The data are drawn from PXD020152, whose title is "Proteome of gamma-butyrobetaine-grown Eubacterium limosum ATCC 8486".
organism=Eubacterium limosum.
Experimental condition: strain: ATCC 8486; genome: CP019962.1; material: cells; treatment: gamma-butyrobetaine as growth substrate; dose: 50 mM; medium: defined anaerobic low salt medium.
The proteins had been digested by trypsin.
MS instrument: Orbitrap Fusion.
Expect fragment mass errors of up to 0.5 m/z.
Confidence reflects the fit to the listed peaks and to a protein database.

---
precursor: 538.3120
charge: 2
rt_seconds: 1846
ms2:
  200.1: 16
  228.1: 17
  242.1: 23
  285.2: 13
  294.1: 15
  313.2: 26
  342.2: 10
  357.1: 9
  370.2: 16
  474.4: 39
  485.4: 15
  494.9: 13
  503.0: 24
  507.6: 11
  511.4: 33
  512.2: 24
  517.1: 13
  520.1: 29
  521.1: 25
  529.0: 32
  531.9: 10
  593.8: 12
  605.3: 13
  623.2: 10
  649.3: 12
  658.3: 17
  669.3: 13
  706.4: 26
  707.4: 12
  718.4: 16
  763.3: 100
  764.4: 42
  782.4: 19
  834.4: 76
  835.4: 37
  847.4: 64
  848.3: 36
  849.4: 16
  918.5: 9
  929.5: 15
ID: AGIAGGEILFK
Confidence: 99%
Close rivals: -
Explained intensity: 57% | Bond coverage: 9 of 10 | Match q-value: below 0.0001 | Neutral mass: 1074.609 Da
Marked peaks: b3+ at 242.1, a4+ at 285.2, y2+ at 294.1, b4+ at 313.2, a5+ at 342.2, b5+ at 370.2, y9++ at 474.4, y10++ at 503.0, precursor-H2O++ at 529.0, y5+ at 649.3, b8+ at 669.3, y6+ at 706.4, y6+ 13C at 707.4, y7+ at 763.3, y7+ 13C at 764.4, b9+ at 782.4, y8+ at 834.4, y8+ 13C at 835.4, b10+ at 929.5